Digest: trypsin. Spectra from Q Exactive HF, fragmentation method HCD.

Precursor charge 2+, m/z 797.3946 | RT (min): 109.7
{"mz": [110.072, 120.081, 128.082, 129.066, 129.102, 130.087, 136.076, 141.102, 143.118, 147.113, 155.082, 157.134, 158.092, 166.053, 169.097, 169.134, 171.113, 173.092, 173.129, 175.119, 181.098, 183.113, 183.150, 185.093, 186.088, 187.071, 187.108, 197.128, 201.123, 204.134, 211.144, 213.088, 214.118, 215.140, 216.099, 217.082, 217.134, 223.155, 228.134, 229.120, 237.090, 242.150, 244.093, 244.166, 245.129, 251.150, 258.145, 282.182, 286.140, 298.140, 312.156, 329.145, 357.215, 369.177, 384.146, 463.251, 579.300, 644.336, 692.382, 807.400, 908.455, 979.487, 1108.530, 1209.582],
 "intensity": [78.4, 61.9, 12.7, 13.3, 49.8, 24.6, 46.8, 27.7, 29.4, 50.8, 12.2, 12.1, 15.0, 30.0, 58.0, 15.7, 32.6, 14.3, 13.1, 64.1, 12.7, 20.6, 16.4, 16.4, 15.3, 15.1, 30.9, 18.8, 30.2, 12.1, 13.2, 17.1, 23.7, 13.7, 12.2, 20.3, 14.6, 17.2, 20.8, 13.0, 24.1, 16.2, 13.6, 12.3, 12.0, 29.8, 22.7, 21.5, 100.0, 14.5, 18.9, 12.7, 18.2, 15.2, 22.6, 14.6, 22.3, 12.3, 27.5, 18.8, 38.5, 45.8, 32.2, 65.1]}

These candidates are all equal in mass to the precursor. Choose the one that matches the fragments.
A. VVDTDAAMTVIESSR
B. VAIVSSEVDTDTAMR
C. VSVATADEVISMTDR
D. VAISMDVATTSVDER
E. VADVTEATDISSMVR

VADVTEATDISSMVR, labeled E. Compare the matched b and y ions: 1 for A, 2 for B, 4 for C, 3 for D and 10 for E.

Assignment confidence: 0.99
Fragment ions: y1 = 175.119, y5 = 579.300, y6 = 692.382, y7 = 807.400, y8 = 908.455, y9 = 979.487, y10 = 1108.530, y11 = 1209.582, b2 = 171.113, b3 = 286.140, y1-NH3 = 158.092, a2 = 143.118, a3 = 258.145